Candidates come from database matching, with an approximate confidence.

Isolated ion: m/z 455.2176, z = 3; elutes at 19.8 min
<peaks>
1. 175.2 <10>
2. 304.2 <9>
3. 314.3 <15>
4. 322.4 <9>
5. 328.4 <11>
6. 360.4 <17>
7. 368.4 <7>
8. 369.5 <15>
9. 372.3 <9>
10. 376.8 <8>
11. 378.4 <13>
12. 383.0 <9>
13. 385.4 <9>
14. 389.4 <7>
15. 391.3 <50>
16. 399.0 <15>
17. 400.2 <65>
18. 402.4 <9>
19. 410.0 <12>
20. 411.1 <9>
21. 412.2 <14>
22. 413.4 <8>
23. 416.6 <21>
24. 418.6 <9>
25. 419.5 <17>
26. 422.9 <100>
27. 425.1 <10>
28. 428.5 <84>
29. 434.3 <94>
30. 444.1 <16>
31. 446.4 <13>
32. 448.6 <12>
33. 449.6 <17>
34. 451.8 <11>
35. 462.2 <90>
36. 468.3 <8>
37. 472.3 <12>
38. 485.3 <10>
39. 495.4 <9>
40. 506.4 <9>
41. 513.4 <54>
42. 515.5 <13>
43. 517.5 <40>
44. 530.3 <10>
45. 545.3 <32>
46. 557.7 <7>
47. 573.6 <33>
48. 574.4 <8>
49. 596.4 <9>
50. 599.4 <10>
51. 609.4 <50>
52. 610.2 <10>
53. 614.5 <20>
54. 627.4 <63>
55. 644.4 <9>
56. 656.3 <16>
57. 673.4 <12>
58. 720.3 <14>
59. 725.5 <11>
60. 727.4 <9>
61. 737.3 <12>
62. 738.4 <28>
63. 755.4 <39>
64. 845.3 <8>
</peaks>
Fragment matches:
y1+	175.2
y2+	304.2
y3+	391.3
y4+	462.2
y5+	609.4
y6+	737.3
b3+	400.2
b4+	513.4
b5+	627.4
b5++	314.3
b6+	755.4
b6++	378.4
b7++	451.8
a3+	372.3
y6++ or b6-H2O++	369.5
y5+ 13C	610.2
Putative peptide: RNELNQM(ox)ASER [very strong]
Modified residues: oxidation on M7 | Formula: C52H90N20O21S | Monoisotopic mass: 1362.6310 Da | Intensity explained: 37% | Backbone bonds with an ion: 8 of 10 | Order taken from the database: R1-E3

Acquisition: The sample: run type: fraction series; organism: Candidatus Nanohaloarchaeum antarcticus with Halorubrum lacusprofundi (enrichment co-culture); material: cells (whole cell protein extract); extract: SDS-PAGE gel slice, in-gel trypsin digest; fraction: gel slice below 52 kDa. Proteins were subjected to digestion with trypsin. Instrument used: Orbitrap Fusion Lumos. Fragment m/z values are accurate only to about 0.5.